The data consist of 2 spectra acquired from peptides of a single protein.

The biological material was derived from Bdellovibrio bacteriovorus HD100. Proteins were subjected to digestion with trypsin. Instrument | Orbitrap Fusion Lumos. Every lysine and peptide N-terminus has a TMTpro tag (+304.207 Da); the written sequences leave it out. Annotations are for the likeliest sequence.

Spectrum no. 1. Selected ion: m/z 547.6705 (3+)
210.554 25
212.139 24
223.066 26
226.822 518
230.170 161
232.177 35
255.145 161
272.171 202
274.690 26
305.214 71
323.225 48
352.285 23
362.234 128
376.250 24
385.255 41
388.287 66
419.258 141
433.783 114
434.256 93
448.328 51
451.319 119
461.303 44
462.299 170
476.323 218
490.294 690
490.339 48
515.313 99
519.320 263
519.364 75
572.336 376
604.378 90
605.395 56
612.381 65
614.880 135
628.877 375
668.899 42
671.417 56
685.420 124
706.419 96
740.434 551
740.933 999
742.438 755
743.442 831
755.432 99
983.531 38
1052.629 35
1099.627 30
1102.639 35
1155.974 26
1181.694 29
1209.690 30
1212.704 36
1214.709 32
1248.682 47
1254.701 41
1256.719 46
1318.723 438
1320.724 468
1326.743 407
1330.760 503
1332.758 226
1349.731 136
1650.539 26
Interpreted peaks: 272.17 = y2; 385.26 = y3; 612.38 = y5; 604.38 = y7++; 434.26 = b1; 433.78 = b2++; 515.31 = b3++; 572.34 = b4++; 628.88 = b5++; 685.42 = b6++; 255.15 = y2-NH3; 305.21 = cleaved tag
Best match: EKYNLIPR, 0.99

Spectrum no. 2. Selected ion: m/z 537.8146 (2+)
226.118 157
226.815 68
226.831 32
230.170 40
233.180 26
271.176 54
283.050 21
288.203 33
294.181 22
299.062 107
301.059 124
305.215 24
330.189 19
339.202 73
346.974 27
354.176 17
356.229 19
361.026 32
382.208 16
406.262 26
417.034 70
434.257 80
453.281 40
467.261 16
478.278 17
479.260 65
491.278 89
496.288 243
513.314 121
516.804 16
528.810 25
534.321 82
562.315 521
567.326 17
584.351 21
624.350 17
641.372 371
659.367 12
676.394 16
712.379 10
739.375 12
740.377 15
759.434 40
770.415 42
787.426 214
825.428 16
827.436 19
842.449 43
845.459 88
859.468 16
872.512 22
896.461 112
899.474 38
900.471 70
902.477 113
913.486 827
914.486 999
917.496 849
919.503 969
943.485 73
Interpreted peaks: 288.20 = y2; 513.31 = y4; 584.35 = y5; 641.37 = y6; 434.26 = b1; 491.28 = b2; 562.32 = b3; 659.37 = b4; 787.43 = b5; 271.18 = y2-NH3; 496.29 = y4-NH3; 567.33 = y5-NH3; 624.35 = y6-NH3; 406.26 = a1; 534.32 = a3; 759.43 = a5; 528.81 = p-H2O++; 226.12 = GAP internal; 339.20 = PQI internal; 354.18 = GAPQ internal; 305.22 = cleaved tag
Best match: EGAPQIR, 0.98

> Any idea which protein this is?
ATP-dependent DNA helicase RecG (recG, Q6MKR1).

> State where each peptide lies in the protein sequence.
EKYNLIPR (194-201), EGAPQIR (252-258).

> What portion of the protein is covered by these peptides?
They cover 2% of the protein, 15 of its 701 residues.